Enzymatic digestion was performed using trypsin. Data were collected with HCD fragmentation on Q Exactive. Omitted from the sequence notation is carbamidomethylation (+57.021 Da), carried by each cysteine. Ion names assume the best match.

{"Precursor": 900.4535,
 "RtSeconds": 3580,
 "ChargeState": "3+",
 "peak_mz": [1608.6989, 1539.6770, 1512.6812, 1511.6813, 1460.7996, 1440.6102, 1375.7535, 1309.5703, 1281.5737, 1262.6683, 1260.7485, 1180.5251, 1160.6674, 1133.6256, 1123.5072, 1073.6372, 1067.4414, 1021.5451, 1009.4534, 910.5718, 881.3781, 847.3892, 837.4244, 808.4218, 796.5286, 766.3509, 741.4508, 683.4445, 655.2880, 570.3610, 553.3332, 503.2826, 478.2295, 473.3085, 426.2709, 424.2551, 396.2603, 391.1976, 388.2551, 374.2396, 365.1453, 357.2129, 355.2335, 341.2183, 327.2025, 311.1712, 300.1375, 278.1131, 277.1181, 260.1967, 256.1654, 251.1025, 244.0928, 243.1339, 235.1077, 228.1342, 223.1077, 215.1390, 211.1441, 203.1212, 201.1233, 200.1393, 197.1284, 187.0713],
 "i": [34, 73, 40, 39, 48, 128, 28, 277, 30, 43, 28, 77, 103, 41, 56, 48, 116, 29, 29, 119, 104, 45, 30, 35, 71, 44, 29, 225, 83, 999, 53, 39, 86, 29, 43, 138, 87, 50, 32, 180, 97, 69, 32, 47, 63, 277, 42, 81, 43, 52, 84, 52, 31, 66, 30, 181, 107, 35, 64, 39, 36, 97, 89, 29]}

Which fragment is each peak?
260.1967 (y2), 374.2396 (y3), 473.3085 (y4), 570.3610 (y5), 683.4445 (y6), 796.5286 (y7), 910.5718 (y8), 1073.6372 (y9), 1160.6674 (y10), 187.0713 (b2), 766.3509 (b6), 881.3781 (b7), 1067.4414 (b9), 1180.5251 (b10), 1309.5703 (b11), 655.2880 (b11++), 1440.6102 (b12), 1539.6770 (b13), 357.2129 (y3-NH3), 553.3332 (y5-NH3), 1608.6989 (b14-H2O), 1281.5737 (a11), 1511.6813 (a13), 197.1284 (int(PV)), 200.1393 (int(NL-CO)), 211.1441 (int(IP)), 215.1390 (int(EL-CO)), 223.1077 (int(SY-CO)), 228.1342 (int(NL)), 243.1339 (int(EL)), 251.1025 (int(SY)), 277.1181 (int(FE)), 278.1131 (int(YN)), 311.1712 (int(PVN)), 327.2025 (int(VNL)), 341.2183 (int(NLI)), 365.1453 (int(SYN)), 391.1976 (int(YNL)), 424.2551 (int(IPVN)), 478.2295 (int(SYNL)), 1512.6812 (a13 13C)

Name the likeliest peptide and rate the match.
ADFEFRN[Deamidated]GELEMVSYNLIPVNLK (high)